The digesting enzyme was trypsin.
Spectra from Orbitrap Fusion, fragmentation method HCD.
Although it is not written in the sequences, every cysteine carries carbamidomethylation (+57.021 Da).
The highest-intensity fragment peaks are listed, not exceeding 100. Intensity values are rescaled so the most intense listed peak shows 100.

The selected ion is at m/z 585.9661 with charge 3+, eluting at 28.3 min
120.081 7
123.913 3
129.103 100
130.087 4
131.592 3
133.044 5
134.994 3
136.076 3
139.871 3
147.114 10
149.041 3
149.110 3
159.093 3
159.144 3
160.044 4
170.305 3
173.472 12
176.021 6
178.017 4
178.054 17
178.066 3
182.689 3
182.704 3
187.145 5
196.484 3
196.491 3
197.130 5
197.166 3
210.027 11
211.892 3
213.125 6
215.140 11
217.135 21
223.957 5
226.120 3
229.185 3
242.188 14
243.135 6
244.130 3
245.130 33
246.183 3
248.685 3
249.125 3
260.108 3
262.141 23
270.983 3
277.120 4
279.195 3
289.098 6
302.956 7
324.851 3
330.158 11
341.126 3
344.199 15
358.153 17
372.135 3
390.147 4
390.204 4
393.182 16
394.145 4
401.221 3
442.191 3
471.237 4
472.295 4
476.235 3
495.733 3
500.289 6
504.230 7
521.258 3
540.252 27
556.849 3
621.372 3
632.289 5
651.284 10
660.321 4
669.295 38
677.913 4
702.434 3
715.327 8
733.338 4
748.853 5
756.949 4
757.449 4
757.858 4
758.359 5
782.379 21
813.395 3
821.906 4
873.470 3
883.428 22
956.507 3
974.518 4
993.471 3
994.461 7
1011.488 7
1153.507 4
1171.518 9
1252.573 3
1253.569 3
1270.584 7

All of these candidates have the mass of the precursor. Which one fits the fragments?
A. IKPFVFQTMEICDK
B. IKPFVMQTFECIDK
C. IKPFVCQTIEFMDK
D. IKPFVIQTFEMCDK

C, namely IKPFVCQTIEFMDK. How many b and y ions does each candidate match? 7 for A, 7 for B, 15 for C and 7 for D.

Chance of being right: 0.99
Assignments: imm. F at 120.08 | y1-H2O+ at 129.10 | y1-NH3+ at 130.09 | imm. C(cam) at 133.04 | y1+ at 147.11 | b2+ at 242.19 | y2-H2O+ at 244.13 | y2+ at 262.14 | PFV internal at 344.20 | CQT-H2O internal at 372.14 | CQT internal at 390.15 | IEF internal at 390.20 | y3+ at 393.18 | FMD internal at 394.15 | KPFV internal at 472.30 | PFVC internal at 504.23 | y4+ at 540.25 | PFVCQ internal at 632.29 | y5-H2O+ at 651.28 | y5+ at 669.30 | PFVCQT internal at 733.34 | y12-H2O++ at 748.85 | y12++ at 757.86 | y12++ isotope at 758.36 | y6+ at 782.38 | y13-NH3++ at 813.40 | y13++ at 821.91 | b7+ at 873.47 | y7+ at 883.43 | b8-H2O+ at 956.51 | b8+ at 974.52 | y8-H2O+ at 993.47 | y8-NH3+ at 994.46 | y8+ at 1011.49 | y9-H2O+ at 1153.51 | y9+ at 1171.52 | y10-H2O+ at 1252.57 | y10-NH3+ at 1253.57 | y10+ at 1270.58